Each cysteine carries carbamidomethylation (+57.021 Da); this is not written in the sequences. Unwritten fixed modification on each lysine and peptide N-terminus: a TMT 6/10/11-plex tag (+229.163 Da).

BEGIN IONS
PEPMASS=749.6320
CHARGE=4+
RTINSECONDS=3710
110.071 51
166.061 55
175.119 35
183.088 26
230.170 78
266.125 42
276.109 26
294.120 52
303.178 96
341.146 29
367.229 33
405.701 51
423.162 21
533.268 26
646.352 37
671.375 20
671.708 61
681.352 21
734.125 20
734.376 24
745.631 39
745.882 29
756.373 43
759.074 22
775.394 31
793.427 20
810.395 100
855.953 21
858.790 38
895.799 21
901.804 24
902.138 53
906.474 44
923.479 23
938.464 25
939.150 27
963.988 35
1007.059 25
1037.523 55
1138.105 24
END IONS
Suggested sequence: HQEGEIFDTEREKYEITEQR, probability 0.99
Modified residues: only the fixed ones; Molecular formula: C124[13C]8H205N33[15N]2O44; Error: -3.3 ppm; Matched intensity: 40%; Backbone bonds with an ion: 10 of 19; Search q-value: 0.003; Order taken from the database: Q2-G4, F7-K13, T17-E18
Explained peaks: imm. H = 110.071, y1 = 175.119, whole tag = 230.170, y2 = 303.178, b1 = 367.229, b5^2+ = 405.701, y4 = 533.268, y5 = 646.352, b4 = 681.352, y6 = 775.394, b5 = 810.395, b6 = 923.479, y7 = 938.464

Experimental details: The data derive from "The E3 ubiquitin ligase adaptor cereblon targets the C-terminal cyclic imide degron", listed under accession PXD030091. The study's record names Homo sapiens and Bos taurus. Sample conditions: strain: HEK293T; material: cells. Protease: trypsin. Peptides were fragmented with HCD and the spectra were recorded on Orbitrap Fusion Lumos.